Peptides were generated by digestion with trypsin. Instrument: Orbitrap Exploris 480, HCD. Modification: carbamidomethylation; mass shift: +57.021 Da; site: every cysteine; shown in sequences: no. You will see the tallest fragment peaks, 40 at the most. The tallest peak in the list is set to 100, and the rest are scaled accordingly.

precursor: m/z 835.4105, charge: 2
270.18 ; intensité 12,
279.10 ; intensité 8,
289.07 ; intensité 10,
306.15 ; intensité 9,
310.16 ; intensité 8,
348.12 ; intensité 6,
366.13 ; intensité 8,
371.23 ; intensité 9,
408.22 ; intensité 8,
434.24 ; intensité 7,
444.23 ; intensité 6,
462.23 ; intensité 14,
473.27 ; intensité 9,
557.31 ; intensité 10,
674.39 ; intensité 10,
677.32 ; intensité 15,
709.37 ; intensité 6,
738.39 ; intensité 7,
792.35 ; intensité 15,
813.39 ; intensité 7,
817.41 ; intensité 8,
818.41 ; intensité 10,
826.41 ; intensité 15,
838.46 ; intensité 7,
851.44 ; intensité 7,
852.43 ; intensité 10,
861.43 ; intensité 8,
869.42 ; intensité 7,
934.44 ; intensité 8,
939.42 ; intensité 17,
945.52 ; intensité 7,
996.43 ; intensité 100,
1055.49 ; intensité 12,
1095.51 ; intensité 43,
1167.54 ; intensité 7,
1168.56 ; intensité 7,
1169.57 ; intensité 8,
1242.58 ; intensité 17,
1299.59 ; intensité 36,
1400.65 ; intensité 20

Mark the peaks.
270.18 [b3]; 306.15 [TGF internal]; 371.23 [b4]; 444.23 [y4-18]; 462.23 [y4]; 557.31 [b6-18]; 674.39 [b7]; 677.32 [y6]; 792.35 [y7]; 826.41 [precursor-18(2+)]; 939.42 [y8]; 996.43 [y9]; 1095.51 [y10]; 1242.58 [y11]; 1299.59 [y12]; 1400.65 [y13]

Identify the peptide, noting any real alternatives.
  GVLTGFVGFDNTSEAR (confident)